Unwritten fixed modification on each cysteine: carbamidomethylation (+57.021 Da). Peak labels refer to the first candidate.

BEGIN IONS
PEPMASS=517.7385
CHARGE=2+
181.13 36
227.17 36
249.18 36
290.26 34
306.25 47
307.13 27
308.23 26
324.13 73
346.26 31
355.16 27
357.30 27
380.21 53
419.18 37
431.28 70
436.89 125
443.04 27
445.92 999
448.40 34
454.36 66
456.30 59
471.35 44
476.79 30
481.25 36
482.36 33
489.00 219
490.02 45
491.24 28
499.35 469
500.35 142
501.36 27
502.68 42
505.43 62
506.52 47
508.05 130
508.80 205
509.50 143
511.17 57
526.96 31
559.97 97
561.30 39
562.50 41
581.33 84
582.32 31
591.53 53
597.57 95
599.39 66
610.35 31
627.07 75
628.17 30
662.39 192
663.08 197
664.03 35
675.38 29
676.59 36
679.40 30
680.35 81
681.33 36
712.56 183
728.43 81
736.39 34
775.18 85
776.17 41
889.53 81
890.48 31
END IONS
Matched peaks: y2 306.25 | y4 581.33 | y5 680.35 | y7(2+) 445.92 | b4 355.16 | b5 454.36 | y5-H2O 662.39 | y7-H2O(2+) 436.89 | precursor-H2O(2+) 508.80 | y4 iso1 582.32 | y5 iso1 681.33
Leading candidate: GSPIVCDMR (fairly high, 95%)
Modified residues: only the fixed ones
Elemental formula: C41H71N13O14S2
Error: -5.8 ppm
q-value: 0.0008
Protein: Uncharacterized protein (CHLRE_14g633700v5, A0A2K3CYX0)
Protein positions: 809-817
Organism: Chlamydomonas reinhardtii
Order not shown by the fragments: G1-S2, P3-I4, C6-D7, M8-R9

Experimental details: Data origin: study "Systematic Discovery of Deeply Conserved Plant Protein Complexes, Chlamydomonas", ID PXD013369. Taxon: Chlamydomonas reinhardtii. Co-fractionation mass spectrometry (CF-MS) of Chlamydomonas reinhardtii native protein extracts, used to find conserved plant protein complexes. Whole-organism extract of strain UTEX 90 was separated by size exclusion and by ion exchange chromatography. An attempted nuclear extract of the cell-wall-less strain UTEX 2337 was separated by size exclusion. Each fraction was analysed by LC-MS/MS. Recorded for this sample: run type: fraction series; strain: UTEX 2337 (cell wall-less); material: whole cells; extract: nuclear extract (CelLytic PN kit); method: size exclusion fractionation (BioSep-SEC-s4000), Orbitrap Fusion; fraction: 34. Cleavage enzyme: trypsin. MS2 resolution: low (0.5 m/z tolerance).